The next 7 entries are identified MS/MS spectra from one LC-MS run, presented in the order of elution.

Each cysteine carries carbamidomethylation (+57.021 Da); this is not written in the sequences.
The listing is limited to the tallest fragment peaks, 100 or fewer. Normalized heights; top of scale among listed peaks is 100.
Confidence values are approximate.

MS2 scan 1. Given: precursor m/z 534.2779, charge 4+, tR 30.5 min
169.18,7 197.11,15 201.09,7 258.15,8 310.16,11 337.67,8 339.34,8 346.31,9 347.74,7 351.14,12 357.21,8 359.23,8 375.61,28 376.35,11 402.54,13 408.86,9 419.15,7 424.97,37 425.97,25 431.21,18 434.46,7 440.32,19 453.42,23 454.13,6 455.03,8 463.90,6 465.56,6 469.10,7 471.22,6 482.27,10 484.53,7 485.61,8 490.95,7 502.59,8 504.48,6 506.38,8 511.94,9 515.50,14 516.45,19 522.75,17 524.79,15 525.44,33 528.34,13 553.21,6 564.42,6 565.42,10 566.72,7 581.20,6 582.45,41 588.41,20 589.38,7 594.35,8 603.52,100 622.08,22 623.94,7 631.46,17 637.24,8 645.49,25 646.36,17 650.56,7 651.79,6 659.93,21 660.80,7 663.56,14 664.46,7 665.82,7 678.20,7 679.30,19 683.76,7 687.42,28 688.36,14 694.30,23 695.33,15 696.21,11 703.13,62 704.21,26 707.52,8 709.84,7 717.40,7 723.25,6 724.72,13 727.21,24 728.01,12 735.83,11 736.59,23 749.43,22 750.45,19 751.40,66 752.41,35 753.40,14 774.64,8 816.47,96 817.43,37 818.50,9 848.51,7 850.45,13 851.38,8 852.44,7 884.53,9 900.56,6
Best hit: SATPRPGHTDNAIEVNDLVK - 0.90
Assigned peaks: b4 = 357.21; y3 = 359.23; b9^2 = 453.42; y5 = 588.41; y5 13C = 589.38; b12^2 = 603.52; b13^2 = 659.93; y12^2 = 665.82; y6 = 687.42; y6 13C = 688.36; y7 = 816.47; y7 13C = 817.43

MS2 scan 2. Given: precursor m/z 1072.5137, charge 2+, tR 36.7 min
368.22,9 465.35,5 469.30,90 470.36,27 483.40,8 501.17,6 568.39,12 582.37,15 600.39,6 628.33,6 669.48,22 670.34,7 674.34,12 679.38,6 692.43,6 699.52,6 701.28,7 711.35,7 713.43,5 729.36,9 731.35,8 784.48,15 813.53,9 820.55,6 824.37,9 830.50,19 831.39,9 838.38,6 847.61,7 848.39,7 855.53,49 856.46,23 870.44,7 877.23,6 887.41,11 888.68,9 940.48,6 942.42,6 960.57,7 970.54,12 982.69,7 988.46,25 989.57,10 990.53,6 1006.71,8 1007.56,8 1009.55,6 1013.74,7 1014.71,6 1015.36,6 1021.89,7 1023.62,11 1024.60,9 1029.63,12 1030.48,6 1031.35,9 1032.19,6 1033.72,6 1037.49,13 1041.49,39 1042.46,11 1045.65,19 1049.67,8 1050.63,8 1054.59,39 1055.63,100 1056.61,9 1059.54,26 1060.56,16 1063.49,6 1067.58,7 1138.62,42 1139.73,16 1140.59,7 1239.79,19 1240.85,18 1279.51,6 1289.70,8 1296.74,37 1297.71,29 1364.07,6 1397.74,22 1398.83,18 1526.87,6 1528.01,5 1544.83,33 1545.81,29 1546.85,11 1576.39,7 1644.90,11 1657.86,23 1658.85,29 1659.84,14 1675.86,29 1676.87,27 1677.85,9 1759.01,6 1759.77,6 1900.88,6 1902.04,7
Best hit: AGGTVDVM[+15.9949]TGTAPDADTVPQPK - 0.99
Assigned peaks: b5-H2O = 368.22; y4 = 469.30; y4 13C = 470.36; b6-H2O = 483.40; b6 = 501.17; y5 = 568.39; b7-H2O = 582.37; b7 = 600.39; y6 = 669.48; y6 13C = 670.34; y14^2 = 699.52; b8-H2O = 729.36; y7 = 784.48; y16-H2O^2 = 813.53; a9 = 820.55; b9-H2O = 830.50; b9-H2O 13C = 831.39; b9 = 848.39; y8 = 855.53; y8 13C = 856.46; b10-H2O = 887.41; y9 = 970.54; b11-H2O = 988.46; b11-H2O 13C = 989.57; b12-H2O = 1059.54; b12-H2O 13C = 1060.56; precursor-H2O^2 = 1063.49; y10 = 1067.58; y11 = 1138.62; y11 13C = 1139.73; y12 = 1239.79; y12 13C = 1240.85; b14 = 1289.70; y13 = 1296.74; y13 13C = 1297.71; y14 = 1397.74; y14 13C = 1398.83; y15-H2O = 1526.87; y15-H2O 13C = 1528.01; y15 = 1544.83; y15 13C = 1545.81; b18-H2O = 1657.86; b18 = 1675.86; b18 13C = 1676.87; y17 = 1759.01; b20 = 1900.88; b20 13C = 1902.04

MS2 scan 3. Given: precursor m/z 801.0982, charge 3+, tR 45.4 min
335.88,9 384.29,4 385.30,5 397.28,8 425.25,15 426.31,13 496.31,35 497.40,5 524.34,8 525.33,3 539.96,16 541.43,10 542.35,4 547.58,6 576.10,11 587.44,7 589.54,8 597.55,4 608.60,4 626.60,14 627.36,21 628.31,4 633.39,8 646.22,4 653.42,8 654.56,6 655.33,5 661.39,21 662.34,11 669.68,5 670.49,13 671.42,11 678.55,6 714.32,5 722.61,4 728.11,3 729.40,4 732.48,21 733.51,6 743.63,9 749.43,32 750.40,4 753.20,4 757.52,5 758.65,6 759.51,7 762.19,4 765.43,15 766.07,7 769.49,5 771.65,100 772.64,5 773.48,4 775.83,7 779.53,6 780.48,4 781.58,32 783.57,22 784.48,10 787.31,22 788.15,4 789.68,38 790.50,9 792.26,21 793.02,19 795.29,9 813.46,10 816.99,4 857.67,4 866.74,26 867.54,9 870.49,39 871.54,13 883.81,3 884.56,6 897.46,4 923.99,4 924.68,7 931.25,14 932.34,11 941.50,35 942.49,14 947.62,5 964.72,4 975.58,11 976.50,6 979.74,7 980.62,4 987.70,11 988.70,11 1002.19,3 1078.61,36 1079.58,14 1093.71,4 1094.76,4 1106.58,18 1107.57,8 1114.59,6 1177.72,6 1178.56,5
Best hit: RLREDFGFEGTPVQVEIRPR - 0.99
Assigned peaks: b5^2 or y5^2 = 335.88; y4-NH3 = 524.34; y4-NH3 13C = 525.33; y4 = 541.43; y4 13C = 542.35; b9^2 = 576.10; y11^2 = 626.60; y5 or b5 = 670.49; y19^3 = 749.43; y6 = 769.49; precursor-H2O^3 = 795.29; y15^2 or b15^2 = 866.74; y7 = 897.46; y16^2 = 923.99; b16^2 = 931.25; b17^2 = 987.70; y17^2 = 988.70; y9 = 1093.71

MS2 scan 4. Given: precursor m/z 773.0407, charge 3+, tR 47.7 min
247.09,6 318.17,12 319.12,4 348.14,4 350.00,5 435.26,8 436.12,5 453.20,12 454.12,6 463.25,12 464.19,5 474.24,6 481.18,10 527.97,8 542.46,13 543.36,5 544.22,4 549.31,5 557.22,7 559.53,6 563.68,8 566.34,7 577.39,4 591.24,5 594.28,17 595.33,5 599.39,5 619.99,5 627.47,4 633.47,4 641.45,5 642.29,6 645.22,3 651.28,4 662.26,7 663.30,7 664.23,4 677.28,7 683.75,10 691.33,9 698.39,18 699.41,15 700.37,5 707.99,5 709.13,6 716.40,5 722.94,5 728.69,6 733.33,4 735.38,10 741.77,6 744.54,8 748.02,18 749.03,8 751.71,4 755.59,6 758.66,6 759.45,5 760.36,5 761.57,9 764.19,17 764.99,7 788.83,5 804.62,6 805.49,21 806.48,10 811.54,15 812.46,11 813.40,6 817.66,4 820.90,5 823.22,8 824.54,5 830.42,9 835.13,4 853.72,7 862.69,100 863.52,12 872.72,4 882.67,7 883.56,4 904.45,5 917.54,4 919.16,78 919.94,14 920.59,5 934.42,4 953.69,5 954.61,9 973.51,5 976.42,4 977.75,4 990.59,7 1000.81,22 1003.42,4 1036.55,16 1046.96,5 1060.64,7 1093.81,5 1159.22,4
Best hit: MDAYLNDGAQLASHPAPGVYAR - 0.99
Assigned peaks: b2 = 247.09; b3 = 318.17; a4 = 453.20; b4-H2O = 463.25; b4-H2O 13C = 464.19; b4 = 481.18; y11^2 = 563.68; b5 = 594.28; b5 13C = 595.33; y13^2 = 683.75; b6-NH3 or y20^3 = 691.33; y7 = 733.33; b14-H2O^2 = 735.38; y15^2 = 748.02; y16^2 = 805.49; b7 = 823.22; y8 = 830.42; y17^2 = 862.69; y18^2 = 919.16; y19^2 = 1000.81

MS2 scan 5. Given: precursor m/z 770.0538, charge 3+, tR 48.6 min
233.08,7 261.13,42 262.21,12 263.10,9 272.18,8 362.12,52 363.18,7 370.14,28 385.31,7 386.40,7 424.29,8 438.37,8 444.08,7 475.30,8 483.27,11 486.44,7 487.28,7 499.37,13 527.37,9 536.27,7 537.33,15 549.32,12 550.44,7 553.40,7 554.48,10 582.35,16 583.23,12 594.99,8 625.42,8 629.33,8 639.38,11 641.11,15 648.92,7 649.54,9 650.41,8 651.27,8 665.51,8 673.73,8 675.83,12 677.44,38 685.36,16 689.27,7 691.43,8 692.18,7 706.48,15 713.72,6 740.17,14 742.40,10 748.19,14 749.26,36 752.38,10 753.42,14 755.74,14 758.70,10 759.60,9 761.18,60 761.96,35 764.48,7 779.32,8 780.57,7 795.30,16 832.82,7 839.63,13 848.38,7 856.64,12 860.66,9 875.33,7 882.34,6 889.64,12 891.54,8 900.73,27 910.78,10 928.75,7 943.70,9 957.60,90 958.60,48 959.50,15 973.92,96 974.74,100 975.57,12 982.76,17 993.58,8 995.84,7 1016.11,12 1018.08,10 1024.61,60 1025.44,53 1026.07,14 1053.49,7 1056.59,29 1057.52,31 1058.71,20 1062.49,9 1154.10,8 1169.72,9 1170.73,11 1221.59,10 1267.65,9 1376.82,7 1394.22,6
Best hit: M[+15.9949]LTPSVIAQVNHDMAGQAPSPK - 0.98
Assigned peaks: a2 = 233.08; b2 = 261.13; b3 = 362.12; b3 13C = 363.18; y5 = 499.37; b9 = 957.60; b9 13C = 958.60; y19^2 = 973.92; y20^2 = 1024.61; b10 = 1056.59; b11 = 1170.73

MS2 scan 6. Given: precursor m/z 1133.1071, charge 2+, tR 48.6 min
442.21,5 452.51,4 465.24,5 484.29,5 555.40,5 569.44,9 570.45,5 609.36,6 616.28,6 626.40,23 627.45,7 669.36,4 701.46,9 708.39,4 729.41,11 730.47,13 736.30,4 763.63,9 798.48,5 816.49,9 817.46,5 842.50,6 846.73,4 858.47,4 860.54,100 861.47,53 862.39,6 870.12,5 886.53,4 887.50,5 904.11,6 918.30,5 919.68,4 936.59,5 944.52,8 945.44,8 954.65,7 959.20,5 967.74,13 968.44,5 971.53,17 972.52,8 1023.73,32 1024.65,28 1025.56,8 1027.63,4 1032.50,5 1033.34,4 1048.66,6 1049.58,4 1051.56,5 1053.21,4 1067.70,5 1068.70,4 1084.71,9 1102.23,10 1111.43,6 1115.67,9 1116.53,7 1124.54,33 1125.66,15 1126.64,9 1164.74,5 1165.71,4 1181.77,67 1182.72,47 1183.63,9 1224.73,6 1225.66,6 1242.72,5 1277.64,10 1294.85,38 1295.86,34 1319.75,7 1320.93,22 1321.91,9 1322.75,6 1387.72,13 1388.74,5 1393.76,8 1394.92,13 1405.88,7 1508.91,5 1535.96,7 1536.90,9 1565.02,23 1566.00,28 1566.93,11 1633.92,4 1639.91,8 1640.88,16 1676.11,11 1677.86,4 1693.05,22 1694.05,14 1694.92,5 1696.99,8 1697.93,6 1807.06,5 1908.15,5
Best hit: TTEGAIQGNVIGTYPHGPILAR - 0.99
Assigned peaks: b5-H2O = 442.21; b6-H2O = 555.40; y5 = 569.44; y6 = 626.40; y6 13C = 627.45; b7 = 701.46; a8 = 730.47; y7 = 763.63; y8 = 860.54; y8 13C = 861.47; b10-NH3 = 954.65; y19^2 = 967.74; b10 = 971.53; b10 13C = 972.52; y9 = 1023.73; b11-NH3 = 1067.70; b11-NH3 13C = 1068.70; b11 = 1084.71; precursor-H2O^2 = 1124.54; y11-NH3 = 1164.74; y11-NH3 13C = 1165.71; y11 = 1181.77; y11 13C = 1182.72; b13-H2O = 1224.73; b13-NH3 = 1225.66; b13 = 1242.72; y12 = 1294.85; y12 13C = 1295.86; b14-H2O = 1387.72; b14 = 1405.88; y15 = 1565.02; b16 = 1639.91; y16 = 1693.05; y16 13C = 1694.05; b17 = 1696.99; b17 13C = 1697.93

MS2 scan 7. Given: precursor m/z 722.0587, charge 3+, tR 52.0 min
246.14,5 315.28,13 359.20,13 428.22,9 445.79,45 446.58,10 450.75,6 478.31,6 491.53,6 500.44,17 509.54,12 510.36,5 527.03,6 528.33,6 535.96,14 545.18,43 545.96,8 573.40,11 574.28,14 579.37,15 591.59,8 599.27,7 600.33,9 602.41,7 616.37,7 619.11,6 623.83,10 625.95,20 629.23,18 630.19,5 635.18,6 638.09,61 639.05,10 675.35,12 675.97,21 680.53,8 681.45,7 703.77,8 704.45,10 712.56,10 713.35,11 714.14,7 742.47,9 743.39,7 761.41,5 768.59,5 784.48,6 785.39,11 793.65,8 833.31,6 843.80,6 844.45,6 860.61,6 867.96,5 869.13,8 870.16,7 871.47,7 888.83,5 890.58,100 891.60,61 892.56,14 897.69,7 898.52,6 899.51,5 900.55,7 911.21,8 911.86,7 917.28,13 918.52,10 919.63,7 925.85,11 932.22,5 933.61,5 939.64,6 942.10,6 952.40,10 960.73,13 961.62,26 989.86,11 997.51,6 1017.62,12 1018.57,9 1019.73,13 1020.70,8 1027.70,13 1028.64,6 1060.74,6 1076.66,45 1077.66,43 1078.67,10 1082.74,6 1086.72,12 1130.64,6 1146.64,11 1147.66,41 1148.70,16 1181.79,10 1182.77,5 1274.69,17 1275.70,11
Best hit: TIKFPETTVAGEPITTYAPK - 0.99
Assigned peaks: y3 = 315.28; y8^2 = 445.79; y4 = 478.31; b9^2 = 509.54; b10-H2O^2 = 535.96; b10^2 = 545.18; b11^2 = 573.40; y11^2 = 574.28; y5 = 579.37; y12^2 = 623.83; b12^2 = 638.09; y6 = 680.53; y8 = 890.58; y8 13C = 891.60; b8-H2O = 900.55; b17^2 = 925.85; b9 = 1017.62; b9 13C = 1018.57; y9 = 1019.73; y9 13C = 1020.70; y10 = 1076.66; y11-NH3 = 1130.64; y11 = 1147.66; y11 13C = 1148.70; b12 = 1274.69; b12 13C = 1275.70

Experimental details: The sample under study is from Cutibacterium granulosum DSM 20700. enzyme=trypsin. Instrument: Orbitrap Fusion Lumos; fragmentation: CID. Fragment masses are of low resolution, good to about 0.5 m/z.